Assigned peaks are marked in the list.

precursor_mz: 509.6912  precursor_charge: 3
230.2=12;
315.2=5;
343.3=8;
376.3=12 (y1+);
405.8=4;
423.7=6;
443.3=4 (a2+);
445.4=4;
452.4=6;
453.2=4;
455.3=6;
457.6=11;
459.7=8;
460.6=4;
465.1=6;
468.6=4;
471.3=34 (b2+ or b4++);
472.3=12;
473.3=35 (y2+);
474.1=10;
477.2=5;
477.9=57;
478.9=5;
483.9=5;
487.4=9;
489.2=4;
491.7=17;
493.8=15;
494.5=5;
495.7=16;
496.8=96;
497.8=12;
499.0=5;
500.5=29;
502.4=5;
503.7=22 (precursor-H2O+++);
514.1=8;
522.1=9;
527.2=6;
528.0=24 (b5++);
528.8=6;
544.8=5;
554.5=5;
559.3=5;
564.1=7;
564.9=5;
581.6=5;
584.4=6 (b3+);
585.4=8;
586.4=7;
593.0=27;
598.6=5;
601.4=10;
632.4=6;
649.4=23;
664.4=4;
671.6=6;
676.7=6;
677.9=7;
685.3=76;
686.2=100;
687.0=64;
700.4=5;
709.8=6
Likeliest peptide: (tmt)-QLIK(tmt)LPK(tmt)
Estimated confidence: fairly high, 90%
Elemental formula: C64[13C]12H134N13[15N]3O15
Monoisotopic mass: 1526.0528 Da
Error: -0.7 ppm
Bond coverage: 3 of 6
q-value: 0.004
Neutral mass: 1526.052 Da

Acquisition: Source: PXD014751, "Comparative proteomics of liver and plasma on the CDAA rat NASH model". In terms of species, the sample is from Rattus norvegicus. Sample conditions: strain: Han Wistar (RjHan:WI); time: 12 weeks on diet; diet: CDAA and CSAA animals mixed in one TMT plex. The proteins were cleaved with trypsin. Setup: Orbitrap Fusion Lumos, CID. MS2 resolution: low (0.5 m/z tolerance).